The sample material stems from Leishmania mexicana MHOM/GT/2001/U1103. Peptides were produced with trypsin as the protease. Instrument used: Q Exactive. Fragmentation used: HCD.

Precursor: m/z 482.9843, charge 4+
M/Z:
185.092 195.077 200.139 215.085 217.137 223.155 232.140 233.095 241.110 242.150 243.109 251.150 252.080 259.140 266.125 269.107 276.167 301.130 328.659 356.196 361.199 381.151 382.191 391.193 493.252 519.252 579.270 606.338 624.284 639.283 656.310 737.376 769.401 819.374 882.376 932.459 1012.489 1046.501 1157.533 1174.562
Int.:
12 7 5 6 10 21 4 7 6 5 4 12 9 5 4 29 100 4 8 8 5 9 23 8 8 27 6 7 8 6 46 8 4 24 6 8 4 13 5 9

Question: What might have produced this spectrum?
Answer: EMLMHIQNLYHQDTR
Estimated confidence: almost certain, 99%
Could also be: none

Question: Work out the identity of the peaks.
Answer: HI-CO internal 223.155, a2 233.095, MH-CO internal 241.110, IQ internal 242.150, QN internal 243.109, HI internal 251.150, y2-NH3 259.140, HQ internal 266.125, MH internal 269.107, y2 276.167, YH internal 301.130, y5++ 328.659, HQD internal 381.151, LMH internal 382.191, y3 391.193, HIQN internal 493.252, y4 519.252, y9-NH3++ 579.270, y5-NH3 639.283, y5 656.310, y6 819.374, y7 932.459, y8 1046.501, y9-NH3 1157.533, y9 1174.562

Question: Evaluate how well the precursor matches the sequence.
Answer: The calculated value is m/z 482.9831, and the resulting error is +2.5 ppm.

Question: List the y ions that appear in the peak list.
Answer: y2, y3, y4, y5, y6, y7, y8 and y9.

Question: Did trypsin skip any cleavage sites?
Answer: There are none.